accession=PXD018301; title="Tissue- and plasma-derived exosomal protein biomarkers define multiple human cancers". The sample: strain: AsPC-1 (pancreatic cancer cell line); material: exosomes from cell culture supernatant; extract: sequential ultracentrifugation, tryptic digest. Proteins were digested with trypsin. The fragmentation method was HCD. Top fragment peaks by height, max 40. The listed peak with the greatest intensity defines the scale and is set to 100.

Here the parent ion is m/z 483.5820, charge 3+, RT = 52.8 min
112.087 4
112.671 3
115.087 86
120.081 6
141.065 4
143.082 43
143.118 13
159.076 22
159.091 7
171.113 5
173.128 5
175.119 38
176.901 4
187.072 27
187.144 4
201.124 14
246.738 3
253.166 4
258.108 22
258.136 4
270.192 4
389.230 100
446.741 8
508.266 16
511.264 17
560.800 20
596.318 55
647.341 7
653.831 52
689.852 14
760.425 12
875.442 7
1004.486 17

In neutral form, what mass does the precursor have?
1447.724 Da, the result of (m/z minus 1.00728) times 3.

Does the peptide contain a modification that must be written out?
No, nothing to report.

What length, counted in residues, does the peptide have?
Peptide length = 12 residues.

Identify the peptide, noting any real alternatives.
AADAVEDLRWFR (prob. 99%)

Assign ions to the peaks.
175.119,y1
508.266,y3
389.230,y5^2
446.741,y6^2
511.264,y7^2
560.800,y8^2
596.318,y9^2
653.831,y10^2
143.082,b2
258.108,b3
647.341,y4-NH3
760.425,y5-NH3
875.442,y6-NH3
1004.486,y7-NH3
115.087,a2
143.118,internal AV-CO
159.076,internal AD-CO
171.113,internal AV
187.072,internal AD
270.192,internal LR
112.087,imm(R-NH3)
120.081,imm(F)
159.091,imm(W)